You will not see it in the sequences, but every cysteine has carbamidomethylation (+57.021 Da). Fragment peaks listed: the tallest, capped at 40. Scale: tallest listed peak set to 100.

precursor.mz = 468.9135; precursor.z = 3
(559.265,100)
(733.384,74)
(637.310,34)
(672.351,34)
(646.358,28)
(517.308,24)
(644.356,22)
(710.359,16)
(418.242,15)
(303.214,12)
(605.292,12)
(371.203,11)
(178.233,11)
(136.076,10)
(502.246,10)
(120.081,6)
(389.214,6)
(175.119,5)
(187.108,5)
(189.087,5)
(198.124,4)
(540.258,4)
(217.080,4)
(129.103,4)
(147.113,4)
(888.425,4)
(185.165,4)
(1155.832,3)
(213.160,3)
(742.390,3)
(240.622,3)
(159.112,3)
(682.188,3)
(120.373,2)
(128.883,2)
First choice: RVDMGLSEVDRK
Match confidence: 99%
Modifications: none | Elemental formula: C57H101N19O20S | Monoisotopic mass: 1403.7191 Da | Precursor error: -0.3 ppm | Intensity explained: 71% | Precursor neutral mass: 1403.719 Da | Stretches of unproven order: R1-D3
Peak assignments: b2-17^2+ = 120.081; y1-18 = 129.103; y1 = 147.113; y2 = 303.214; b3 = 371.203; y3 = 418.242; b4 = 502.246; y4 = 517.308; b5 = 559.265; a6 = 644.356; y5 = 646.358; b6 = 672.351; y6 = 733.384; b8 = 888.425

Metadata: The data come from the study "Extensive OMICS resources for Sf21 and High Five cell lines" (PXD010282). Species in the dataset: Spodoptera frugiperda and Trichoplusia ni. Conditions of this sample: strain: High Five; material: cells; extract: tryptic peptides, high pH reversed-phase prefractionated; method: MaxQuant Andromeda peak list, HCD FTMS. Enzymatic digestion was performed using trypsin. Peaks come from MaxQuant's processed lists, in which most multiply charged fragments are given as 1+.